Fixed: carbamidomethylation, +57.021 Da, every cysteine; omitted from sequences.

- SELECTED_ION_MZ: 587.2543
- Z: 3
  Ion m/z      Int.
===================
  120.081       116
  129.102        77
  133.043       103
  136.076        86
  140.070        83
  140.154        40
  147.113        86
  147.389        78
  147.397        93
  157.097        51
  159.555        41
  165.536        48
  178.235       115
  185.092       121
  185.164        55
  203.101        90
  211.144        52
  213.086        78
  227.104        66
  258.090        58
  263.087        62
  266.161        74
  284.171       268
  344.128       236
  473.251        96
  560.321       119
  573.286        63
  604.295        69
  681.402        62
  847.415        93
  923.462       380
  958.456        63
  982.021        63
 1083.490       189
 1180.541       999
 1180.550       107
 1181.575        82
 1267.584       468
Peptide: ETMMSPCTFDYLHK (99%)
Modified residues: only the fixed ones | Theoretical neutral mass: 1758.7415 Da | Precursor error: -0.3 ppm | Explained intensity: 73% | Bonds covered: 7 of 13 | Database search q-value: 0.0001 | Residues the ladder does not order: E1-M4, T8-D10, Y11-L12
Peak identities:
| m/z | ion |
|---|---|
| 147.113 | y1 |
| 284.171 | y2 |
| 560.321 | y4 |
| 923.462 | y7 |
| 1083.490 | y8 |
| 1180.541 | y9 |
| 1267.584 | y10 |
| 129.102 | y1-H2O |
| 266.161 | y2-H2O |
| 213.086 | b2-H2O |
| 344.128 | b3-H2O |
| 203.101 | a2 |
| 157.097 | internal-SP-CO |
| 185.092 | internal-SP |
| 258.090 | internal-PC |
| 263.087 | internal-MM |
| 120.081 | imm(F) |
| 133.043 | imm(C(cam)) |
| 136.076 | imm(Y) |

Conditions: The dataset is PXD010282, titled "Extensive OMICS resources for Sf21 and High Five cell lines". Species listed for the study: Spodoptera frugiperda and Trichoplusia ni. Conditions of this sample: strain: High Five; material: cells; extract: tryptic peptides, high pH reversed-phase prefractionated; method: MaxQuant Andromeda peak list, HCD FTMS. Digestion protease: trypsin. The software merged each recognised isotope cluster into one peak at charge 1.